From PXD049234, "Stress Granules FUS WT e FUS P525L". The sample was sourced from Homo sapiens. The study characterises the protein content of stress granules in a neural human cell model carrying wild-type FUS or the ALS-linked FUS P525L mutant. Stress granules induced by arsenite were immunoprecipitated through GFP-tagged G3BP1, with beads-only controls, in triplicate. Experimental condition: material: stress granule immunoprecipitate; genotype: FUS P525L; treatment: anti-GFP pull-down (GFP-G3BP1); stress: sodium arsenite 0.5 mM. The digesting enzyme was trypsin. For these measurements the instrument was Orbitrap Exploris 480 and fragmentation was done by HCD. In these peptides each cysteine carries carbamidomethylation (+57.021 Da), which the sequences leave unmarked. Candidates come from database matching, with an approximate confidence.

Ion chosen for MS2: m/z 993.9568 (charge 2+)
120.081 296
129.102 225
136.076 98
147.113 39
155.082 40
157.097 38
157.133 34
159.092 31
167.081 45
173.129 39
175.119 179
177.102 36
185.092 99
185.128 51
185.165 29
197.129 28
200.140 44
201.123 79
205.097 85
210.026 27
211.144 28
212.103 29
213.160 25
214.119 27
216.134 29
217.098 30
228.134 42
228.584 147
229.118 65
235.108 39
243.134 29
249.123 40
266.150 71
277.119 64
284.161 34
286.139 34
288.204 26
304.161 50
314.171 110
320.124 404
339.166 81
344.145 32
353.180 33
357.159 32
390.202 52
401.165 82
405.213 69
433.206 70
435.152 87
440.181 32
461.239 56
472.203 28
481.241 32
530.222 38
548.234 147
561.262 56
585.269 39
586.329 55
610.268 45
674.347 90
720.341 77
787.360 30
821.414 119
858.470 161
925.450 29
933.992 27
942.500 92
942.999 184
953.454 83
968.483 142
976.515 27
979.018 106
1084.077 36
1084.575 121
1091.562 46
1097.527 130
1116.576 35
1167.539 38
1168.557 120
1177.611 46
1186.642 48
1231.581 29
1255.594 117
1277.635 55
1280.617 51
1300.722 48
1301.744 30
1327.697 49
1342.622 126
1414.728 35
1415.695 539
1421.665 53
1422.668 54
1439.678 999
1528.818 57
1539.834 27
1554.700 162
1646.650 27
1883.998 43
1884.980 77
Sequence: FGDLDPSSAEFFLQEER
Assignment confidence: confident, 99%
Modifications: none | Chemical formula: C89H127N21O31 | Bond coverage: 15 of 16 | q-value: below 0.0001 | Organism: Homo sapiens
Labelled peaks: y1 +R 175.119 | y2 +E 304.161 | y4 +QE 561.262 | y5 +L 674.347 | y6 +F 821.414 | y7 +F 968.483 | y8 +E 1097.527 | y9 +A 1168.557 | y10 +S 1255.594 | y11 +S 1342.622 | y12 +P 1439.678 | y12++ 720.341 | b2 +FG 205.097 | b3 +D 320.124 | b4 +L 433.206 | b5 +D 548.234 | b14 1554.700 | y12-H2O 1421.665 | b5-H2O 530.222 | a2 177.102 | a4 405.213 | PS-CO internal 157.097 | PS-H2O internal 167.081 | PS internal 185.092 | DL-CO internal 201.123 | DL internal 229.118 | EF-CO internal 249.123 | EF internal 277.119 | GDL internal 286.139 | DLD internal 344.145 | GDLD internal 401.165 | PSSAE internal 472.203 | F immonium 120.081 | y12-H2O isotope 1422.668